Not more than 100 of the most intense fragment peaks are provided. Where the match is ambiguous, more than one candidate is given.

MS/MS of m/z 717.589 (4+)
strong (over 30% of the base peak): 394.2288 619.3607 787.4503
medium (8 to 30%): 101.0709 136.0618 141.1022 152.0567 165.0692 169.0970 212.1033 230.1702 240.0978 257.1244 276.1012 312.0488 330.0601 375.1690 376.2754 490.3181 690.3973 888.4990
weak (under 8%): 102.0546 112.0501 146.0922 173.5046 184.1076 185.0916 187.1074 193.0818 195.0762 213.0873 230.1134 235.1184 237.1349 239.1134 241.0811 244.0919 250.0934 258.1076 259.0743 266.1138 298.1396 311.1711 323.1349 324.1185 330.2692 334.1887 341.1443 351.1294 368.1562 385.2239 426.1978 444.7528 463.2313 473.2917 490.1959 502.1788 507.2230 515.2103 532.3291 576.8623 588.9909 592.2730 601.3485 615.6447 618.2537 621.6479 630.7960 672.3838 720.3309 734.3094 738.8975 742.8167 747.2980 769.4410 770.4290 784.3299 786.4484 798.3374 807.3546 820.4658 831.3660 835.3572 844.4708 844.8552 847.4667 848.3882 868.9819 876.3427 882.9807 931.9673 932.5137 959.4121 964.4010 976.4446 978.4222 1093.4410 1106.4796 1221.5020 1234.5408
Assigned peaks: 101.0709 [Imm-Q], 102.0546 [Imm-E], 141.1022 [internal-PA-CO], 169.0970 [internal-PA], 212.1033 [b2-CH4SO], 230.1134 [internal-QT], 230.1702 [tag ion], 235.1184 [internal-PH], 237.1349 [internal-HV], 240.0978 [internal-QE-H2O], 244.0919 [internal-DQ], 257.1244 [internal-QQ], 258.1076 [internal-QE], 259.0743 [b2-NH3], 276.1012 [b2], 298.1396 [internal-PAE], 311.1711 [b3-CH4SO], 334.1887 [internal-PHV], 375.1690 [b3], 376.2754 [y1], 385.2239 [y5-H2O++], 394.2288 [y5++], 426.1978 [b4-CH4SO], 444.7528 [y6++], 463.2313 [internal-EPHV], 473.2917 [y2-NH3], 490.1959 [b4], 490.3181 [y2], 502.1788 [internal-DQEE], 515.2103 [internal-EEQQ], 592.2730 [internal-PHVEE], 601.3485 [y3-H2O], 618.2537 [b5], 619.3607 [y3], 672.3838 [y4-H2O], 690.3973 [y4], 720.3309 [internal-PHVEEQ], 734.3094 [b12++], 747.2980 [b6], 769.4410 [y5-H2O], 770.4290 [y5-NH3], 787.4503 [y5], 798.3374 [b13++], 876.3427 [b7], 888.4990 [y6]
Proposed sequence: M[Oxidation]QVDQEEPHVEEQQQQTPAENK[TMT6plex] - 0.99
Mods: oxidation on M1 and a TMT 6/10/11-plex tag on K22; Chemical formula: C115[13C]4H188N33[15N]O46S; Monoisotopic mass: 2866.3242 Da; Matched intensity: 66%; Backbone bonds with an ion: 14 of 21; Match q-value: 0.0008; Source protein: Heat shock 70 kDa protein 4 (HSPA4, P34932); Residues: 522-543; Neutral mass: 2866.327 Da; Order not shown by the fragments: M1-Q2, P8-E12

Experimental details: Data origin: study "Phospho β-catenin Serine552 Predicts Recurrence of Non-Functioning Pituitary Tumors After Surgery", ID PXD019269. Taxon: Homo sapiens. Recorded for this sample: material: pituitary tumour tissue; clinical group: non-functioning pituitary tumour; extract: TiO2 phosphopeptide enrichment; tmt channels: non-invasive/non-recurrent (126), invasive (127, 129), recurrent (130); fraction: bRPLC fraction 9. For digestion, trypsin was used. The spectra come from LTQ Orbitrap, and fragmentation was by HCD.